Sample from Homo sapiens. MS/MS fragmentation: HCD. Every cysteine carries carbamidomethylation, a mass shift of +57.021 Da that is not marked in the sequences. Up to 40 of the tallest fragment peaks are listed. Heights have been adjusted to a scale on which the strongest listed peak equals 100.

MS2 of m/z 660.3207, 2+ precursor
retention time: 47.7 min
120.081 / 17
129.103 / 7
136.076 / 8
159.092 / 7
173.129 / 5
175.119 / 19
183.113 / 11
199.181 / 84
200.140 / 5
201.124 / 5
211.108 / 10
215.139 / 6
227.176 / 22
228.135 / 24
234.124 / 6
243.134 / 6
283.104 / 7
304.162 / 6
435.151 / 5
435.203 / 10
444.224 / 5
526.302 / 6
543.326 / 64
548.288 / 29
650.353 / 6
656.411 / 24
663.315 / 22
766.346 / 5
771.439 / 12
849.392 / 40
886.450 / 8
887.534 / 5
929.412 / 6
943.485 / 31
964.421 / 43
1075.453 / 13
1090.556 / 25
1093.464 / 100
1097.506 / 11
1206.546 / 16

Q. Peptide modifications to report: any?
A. Nope.

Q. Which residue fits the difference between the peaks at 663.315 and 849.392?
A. A difference of 186.077 is observed; it matches tryptophan (W), residue mass 186.079.

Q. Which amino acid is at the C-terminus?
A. Arginine (R)

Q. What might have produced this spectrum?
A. {"IIEDWDLMER": "99%"}

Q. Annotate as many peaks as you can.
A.
159.092: immonium W
175.119: y(1)
199.181: a(2)
215.139: internal-IE-CO
227.176: b(2)
243.134: internal-IE
304.162: y(2)
435.203: y(3)
548.288: y(4)
663.315: y(5)
849.392: y(6)
964.421: y(7)
1075.453: y(8)-H2O
1093.464: y(8)
1206.546: y(9)